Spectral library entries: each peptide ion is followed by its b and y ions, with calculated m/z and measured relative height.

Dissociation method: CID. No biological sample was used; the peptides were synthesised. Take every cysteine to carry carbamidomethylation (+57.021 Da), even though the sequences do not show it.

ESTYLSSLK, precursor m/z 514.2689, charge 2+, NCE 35
pic 217.0819 intensité 1 (b2)
pic 260.1969 intensité 2 (y2)
pic 347.2289 intensité 20 (y3)
pic 406.2316 intensité 8 (y7^2)
pic 434.2609 intensité 100 (y4)
pic 547.3450 intensité 55 (y5)
pic 710.4083 intensité 12 (y6)
pic 811.4560 intensité 5 (y7)

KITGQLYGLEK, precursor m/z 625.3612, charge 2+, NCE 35
pic 242.1863 intensité 6 (b2)
pic 276.1554 intensité 4 (y2)
pic 343.2340 intensité 2 (b3)
pic 389.2395 intensité 2 (y3)
pic 400.2554 intensité 3 (b4)
pic 446.2609 intensité 12 (y4)
pic 504.7717 intensité 2 (y9^2)
pic 528.3140 intensité 2 (b5)
pic 552.3084 intensité 3 (b10^2)
pic 561.3137 intensité 3 (y10^2)
pic 609.3243 intensité 13 (y5)
pic 641.3981 intensité 4 (b6)
pic 722.4083 intensité 11 (y6)
pic 804.4614 intensité 8 (b7)
pic 850.4669 intensité 5 (y7)
pic 861.4828 intensité 4 (b8)
pic 907.4883 intensité 24 (y8)
pic 974.5670 intensité 15 (b9)
pic 1008.5360 intensité 100 (y9)
pic 1103.6095 intensité 19 (b10)
pic 1121.6201 intensité 46 (y10)

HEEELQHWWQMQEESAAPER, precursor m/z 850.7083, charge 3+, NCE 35
pic 267.1088 intensité 6 (b2)
pic 315.6639 intensité 2 (y6^2)
pic 383.6719 intensité 1 (b6^2)
pic 396.1514 intensité 2 (b3)
pic 401.2143 intensité 43 (y3)
pic 452.2014 intensité 13 (b7^2)
pic 472.2514 intensité 30 (y4)
pic 508.7358 intensité 1 (y9^2)
pic 525.1940 intensité 6 (b4)
pic 543.2885 intensité 22 (y5)
pic 545.2410 intensité 26 (b8^2)
pic 574.2560 intensité 16 (y10^2)
pic 630.3206 intensité 34 (y6)
pic 638.2780 intensité 47 (b5)
pic 702.3100 intensité 56 (b10^2)
pic 731.3250 intensité 5 (y12^2)
pic 759.3632 intensité 39 (y7)
pic 766.3366 intensité 23 (b6)
pic 767.8303 intensité 23 (b11^2)
pic 824.3646 intensité 11 (y13^2)
pic 831.8596 intensité 62 (b12^2)
pic 888.4058 intensité 37 (y8)
pic 892.8941 intensité 17 (y14^2)
pic 896.3808 intensité 33 (b13^2)
pic 903.3955 intensité 21 (b7)
pic 956.9234 intensité 4 (y15^2)
pic 960.9021 intensité 44 (b14^2)
pic 1004.4182 intensité 25 (b15^2)
pic 1013.4654 intensité 4 (y16^2)
pic 1016.4644 intensité 23 (y9)
pic 1039.9366 intensité 38 (b16^2)
pic 1075.4552 intensité 100 (b17^2)
pic 1077.9867 intensité 9 (y17^2)
pic 1089.4749 intensité 12 (b8)
pic 1123.9817 intensité 1 (b18^2)
pic 1142.5081 intensité 36 (y18^2)
pic 1147.5048 intensité 36 (y10)
pic 1188.5029 intensité 10 (b19^2)
pic 1207.0293 intensité 22 (y19^2)
pic 1275.5542 intensité 78 (b9)
pic 1403.6127 intensité 4 (b10)
pic 1461.6427 intensité 18 (y12)
pic 1534.6532 intensité 3 (b11)
pic 1647.7220 intensité 3 (y13)